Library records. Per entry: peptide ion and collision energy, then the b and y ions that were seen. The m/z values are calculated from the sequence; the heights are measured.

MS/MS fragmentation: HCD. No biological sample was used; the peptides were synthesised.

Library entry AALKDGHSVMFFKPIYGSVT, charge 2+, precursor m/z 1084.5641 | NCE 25
110.071 3 H immonium
499.287 37 b5
526.251 34 y5
556.309 15 b6
693.368 50 b7
736.388 94 y7
738.384 17 y13++
780.400 25 b8
821.942 21 b15++
864.483 41 y8
879.468 59 b9
903.474 33 b16++
975.501 10 b18++
1010.509 41 b10
1011.551 100 y9
1157.577 31 b11
1289.660 12 y11
1304.646 46 b12
1432.741 44 b13
1475.760 13 y13

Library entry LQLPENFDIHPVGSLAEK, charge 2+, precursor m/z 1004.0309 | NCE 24
147.113 5 y1
242.150 65 b2
276.155 3 y2
347.193 4 y3
355.234 19 b3
460.277 3 y4
604.330 11 y6
713.870 2 y13++
778.391 4 y14++
800.451 38 y8
826.918 100 y15++
842.441 3 b7
883.460 47 y16++
930.978 5 b17++
937.510 18 y9
957.468 6 b8
1050.594 14 y10
1070.552 4 b9
1165.621 11 y11
1207.611 19 b10
1312.690 7 y12
1403.732 3 b12
1426.733 4 y13
1460.753 4 b13
1652.828 25 y15
1660.869 2 b15
1731.906 4 b16
1765.912 4 y16

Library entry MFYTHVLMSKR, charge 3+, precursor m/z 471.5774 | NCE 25
175.119 4 y1
261.147 1 y4++
279.116 11 b2
303.214 1 y2
317.689 1 y5++
340.647 2 b5++
367.223 1 y6++
390.181 2 b6++
390.246 4 y3
435.753 16 y7++
442.180 1 b3
446.723 1 b7++
486.276 18 y8++
521.286 9 y4
567.808 88 y9++
634.370 17 y5
641.342 100 y10++
680.286 1 b5
733.439 9 y6
779.354 1 b6
870.498 3 y7
892.439 1 b7
971.545 2 y8

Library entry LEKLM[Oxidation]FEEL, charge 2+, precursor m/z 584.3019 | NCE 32
132.102 48 y1
243.134 100 b2
261.145 4 y2
316.178 2 b5++
371.229 7 b3
389.712 5 b6++
454.233 8 b7++
484.313 15 b4
518.755 3 b8++
631.348 21 b5
778.417 20 b6
907.459 27 b7
925.470 24 y7
1036.502 21 b8
1054.513 11 y8

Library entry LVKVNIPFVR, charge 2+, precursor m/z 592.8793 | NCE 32
175.119 9 y1
213.160 12 b2
274.187 1 y2
341.255 7 b3
421.256 1 y3
440.323 20 b4
456.289 1 b8++
486.803 100 y8++
518.309 52 y4
536.337 15 y9++
554.366 3 b5
631.393 15 y5
667.450 5 b6
745.436 89 y6
844.504 95 y7
972.599 53 y8
1071.667 2 y9

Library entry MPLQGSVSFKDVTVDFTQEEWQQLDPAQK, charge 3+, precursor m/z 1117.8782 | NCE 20
147.113 9 y1
443.261 100 y4
558.288 36 y5
671.372 10 y6
713.365 6 b7
745.390 9 b14++
799.431 19 y7
876.437 7 b16++
927.489 16 y8
947.466 7 b9
1055.512 14 b19++
1113.569 20 y9
1120.033 23 b20++
1213.073 10 b21++
1242.611 13 y10
1277.102 16 b22++
1371.654 12 y11
1390.703 8 b13
1397.673 10 b24++
1455.187 41 b25++
1499.713 8 y12

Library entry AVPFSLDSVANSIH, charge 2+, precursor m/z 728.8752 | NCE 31
156.077 56 y1
171.113 9 b2
268.166 4 b3
269.161 7 y2
356.193 8 y3
415.234 1 b4
470.236 11 y4
478.246 1 y9++
502.266 2 b5
521.762 1 y10++
541.273 23 y5
595.296 2 y11++
615.350 1 b6
640.341 8 y6
643.822 100 y12++
693.357 1 y13++
727.373 18 y7
817.409 3 b8
842.400 25 y8
916.477 1 b9
955.484 11 y9
1042.516 38 y10
1189.585 11 y11
1286.638 10 y12

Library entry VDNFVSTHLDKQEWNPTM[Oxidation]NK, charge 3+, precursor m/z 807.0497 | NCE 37
147.113 15 y1
215.103 70 b2
261.156 31 y2
329.146 85 b3
408.191 37 y3
476.214 23 b4
507.256 8 b9++
509.239 22 y4
606.292 100 y5
720.334 31 y6
763.362 9 b7
900.421 5 b8
906.414 10 y7
907.429 9 b15++
922.933 8 y15++
972.468 19 y16++
1013.505 6 b9
1035.456 13 y8
1128.532 11 b10
1160.537 5 y19++
1163.515 7 y9
1256.627 4 b11
1291.610 6 y10
1406.637 6 y11
1519.721 5 y12

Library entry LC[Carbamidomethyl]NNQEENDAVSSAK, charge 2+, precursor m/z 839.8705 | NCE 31
147.113 13 y1
218.150 14 y2
274.122 56 b2
305.182 20 y3
388.165 6 b3
392.214 100 y4
491.282 24 y5
502.208 8 b4
562.320 24 y6
630.266 11 b5
677.346 15 y7
759.309 6 b6
791.389 28 y8
920.432 51 y9
1049.475 68 y10
1177.533 18 y11
1291.576 25 y12
1405.619 36 y13

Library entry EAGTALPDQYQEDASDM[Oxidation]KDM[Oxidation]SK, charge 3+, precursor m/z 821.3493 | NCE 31
147.113 4 y1
201.087 14 b2
234.145 5 y2
258.108 8 b3
359.156 5 b4
381.180 13 y3
386.172 5 y6++
430.193 11 b5
487.202 3 y8++
496.207 11 y4
522.720 2 y9++
543.277 5 b6
624.302 6 y5
771.338 14 y6
790.316 6 y13++
854.345 9 y14++
886.365 6 y7
911.859 8 y15++
960.385 100 y16++
973.396 12 y8
1016.927 18 y17++
1044.434 12 y9
1052.446 5 y18++
1131.480 5 y20++
1159.461 10 y10
1288.503 11 y11
1416.562 5 y12

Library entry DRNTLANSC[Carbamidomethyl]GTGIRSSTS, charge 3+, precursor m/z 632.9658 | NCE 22
106.050 100 y1
207.098 28 y2
294.130 3 y3
336.177 14 b6++
354.188 7 y7++
381.162 6 y4
393.199 15 b7++
404.712 16 y8++
433.222 16 y9++
436.715 54 b8++
487.226 11 b4
513.238 33 y10++
516.730 12 b9++
537.263 34 y5
545.241 11 b10++
556.754 23 y11++
595.765 24 b11++
600.310 44 b5
613.775 12 y12++
649.294 11 y13++
650.347 23 y6
671.347 48 b6
680.817 7 b13++
707.368 67 y7
785.390 40 b7
802.384 7 b15++
808.416 24 y8
845.900 32 b16++
865.437 69 y9
872.422 20 b8
896.424 34 b17++
1025.468 15 y10
1032.453 6 b9
1089.474 5 b10

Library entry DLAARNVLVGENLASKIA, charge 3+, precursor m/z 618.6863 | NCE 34
203.139 20 y2
229.118 36 b2
300.155 11 b3
301.697 1 y6++
321.172 7 b6++
331.234 19 y3
358.719 2 y7++
370.706 48 b7++
418.266 28 y4
427.248 22 b8++
476.782 9 b9++
489.303 49 y5
501.285 2 y10++
505.293 6 b10++
569.814 8 b11++
602.387 10 y6
626.836 9 b12++
641.337 30 b6
683.378 30 b13++
716.430 15 y7
718.896 2 b14++
740.405 92 b7
777.952 3 y15++
813.470 27 y16++
845.473 4 y8
853.489 100 b8
883.002 7 b17++
902.494 26 y9
952.557 51 b9
1001.563 13 y10
1009.579 15 b10
1138.621 11 b11
1252.664 9 b12
1365.749 2 b13
1436.786 3 b14

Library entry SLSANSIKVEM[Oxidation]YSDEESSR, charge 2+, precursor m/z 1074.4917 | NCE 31
349.183 24 y3
560.267 29 b6
607.268 65 y5
809.327 27 y7
838.378 24 y14++
895.399 20 y15++
900.515 83 b9
972.391 29 y8
974.434 67 y17++
1119.426 24 y9
1248.469 82 y10
1347.537 88 y11
1475.632 100 y12